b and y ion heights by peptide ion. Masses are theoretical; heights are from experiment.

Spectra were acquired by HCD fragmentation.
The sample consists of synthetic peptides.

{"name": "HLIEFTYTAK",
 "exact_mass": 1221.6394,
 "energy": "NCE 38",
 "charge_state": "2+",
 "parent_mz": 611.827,
 "mass": [147.113, 218.150, 251.150, 319.198, 364.234, 371.200, 482.261, 493.277, 583.309, 640.345, 730.377, 741.393, 859.420, 904.456, 972.504, 1085.588],
 "abundance": [33, 27, 100, 30, 15, 1, 19, 16, 12, 13, 12, 13, 12, 3, 18, 7],
 "ion": ["y1", "y2", "b2", "y3", "b3", "b6++", "y4", "b4", "y5", "b5", "y6", "b6", "y7", "b7", "y8", "y9"]}

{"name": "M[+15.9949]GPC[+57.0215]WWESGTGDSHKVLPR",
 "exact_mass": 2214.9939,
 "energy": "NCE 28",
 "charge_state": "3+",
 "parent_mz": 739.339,
 "mass": [205.064, 272.172, 302.117, 375.243, 385.256, 418.759, 462.148, 484.324, 555.307, 583.817, 612.419, 627.333, 648.227, 691.855, 784.894, 834.306, 836.510, 877.934, 957.949, 1006.476, 1008.559, 1034.987, 1253.660],
 "abundance": [12, 12, 6, 6, 15, 18, 12, 12, 6, 18, 12, 50, 12, 56, 100, 6, 9, 50, 18, 29, 3, 15, 6],
 "ion": ["b2", "y2", "b3", "y6++", "y3", "y7++", "b4", "y4", "y10++", "y11++", "y5", "y12++", "b5", "y13++", "y14++", "b6", "y7", "y15++", "y16++", "y17++", "y9", "y18++", "y12"]}

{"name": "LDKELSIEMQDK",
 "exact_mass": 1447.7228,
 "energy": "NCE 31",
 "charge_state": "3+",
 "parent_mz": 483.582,
 "mass": [147.113, 229.118, 262.140, 343.690, 357.213, 382.186, 390.198, 486.256, 521.239, 599.340, 610.813, 650.281, 686.372, 763.365, 799.456, 850.398, 963.482, 1092.524],
 "abundance": [16, 7, 36, 3, 3, 3, 22, 22, 63, 12, 6, 100, 42, 23, 8, 15, 8, 9],
 "ion": ["y1", "b2", "y2", "b6++", "b3", "y6++", "y3", "b4", "y4", "b5", "y10++", "y5", "b6", "y6", "b7", "y7", "y8", "y9"]}

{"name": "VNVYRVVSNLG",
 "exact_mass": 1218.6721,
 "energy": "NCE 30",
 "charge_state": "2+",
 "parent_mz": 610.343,
 "mass": [189.123, 214.119, 303.166, 313.187, 366.214, 390.198, 415.748, 459.264, 516.285, 572.827, 632.352, 731.420, 744.436, 830.488, 907.500, 917.520, 1006.568, 1031.563, 1120.611],
 "abundance": [30, 67, 3, 12, 5, 4, 5, 2, 8, 7, 10, 15, 7, 41, 31, 19, 27, 100, 9],
 "ion": ["y2", "b2", "y3", "b3", "b6++", "y4", "b7++", "b8++", "b9++", "b10++", "b5", "b6", "y7", "b7", "y8", "b8", "y9", "b9", "y10"]}

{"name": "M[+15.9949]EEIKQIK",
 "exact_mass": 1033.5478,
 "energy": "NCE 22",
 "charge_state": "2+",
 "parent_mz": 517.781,
 "mass": [147.113, 260.197, 277.085, 388.255, 406.128, 444.728, 516.350, 519.212, 629.434, 758.477, 775.365, 888.450],
 "abundance": [100, 35, 46, 28, 47, 15, 47, 57, 41, 60, 38, 96],
 "ion": ["y1", "y2", "b2", "y3", "b3", "b7++", "y4", "b4", "y5", "y6", "b6", "b7"]}

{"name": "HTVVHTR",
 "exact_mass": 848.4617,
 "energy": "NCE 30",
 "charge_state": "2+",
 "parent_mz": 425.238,
 "mass": [175.119, 239.114, 256.651, 276.167, 338.182, 356.709, 413.226, 437.251, 512.294, 611.362, 712.410],
 "abundance": [27, 43, 2, 6, 6, 2, 13, 7, 31, 74, 100],
 "ion": ["y1", "b2", "y4++", "y2", "b3", "y6++", "y3", "b4", "y4", "y5", "y6"]}

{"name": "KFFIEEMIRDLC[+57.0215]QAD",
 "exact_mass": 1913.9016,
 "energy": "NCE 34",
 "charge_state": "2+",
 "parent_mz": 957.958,
 "mass": [134.045, 205.082, 276.171, 333.140, 423.239, 493.171, 536.323, 655.334, 665.366, 711.876, 791.891, 794.408, 855.921, 877.383, 891.439, 925.449, 990.467, 1038.533, 1121.508, 1250.550, 1309.661, 1379.593, 1422.745, 1492.677, 1639.745],
 "abundance": [27, 18, 100, 27, 82, 23, 55, 18, 32, 14, 27, 23, 50, 73, 36, 23, 50, 14, 59, 68, 14, 86, 14, 36, 14],
 "ion": ["y1", "y2", "b2", "y3", "b3", "y4", "b4", "b10++", "b5", "b11++", "b12++", "b6", "b13++", "y7", "b14++", "b7", "y8", "b8", "y9", "y10", "b10", "y11", "b11", "y12", "y13"]}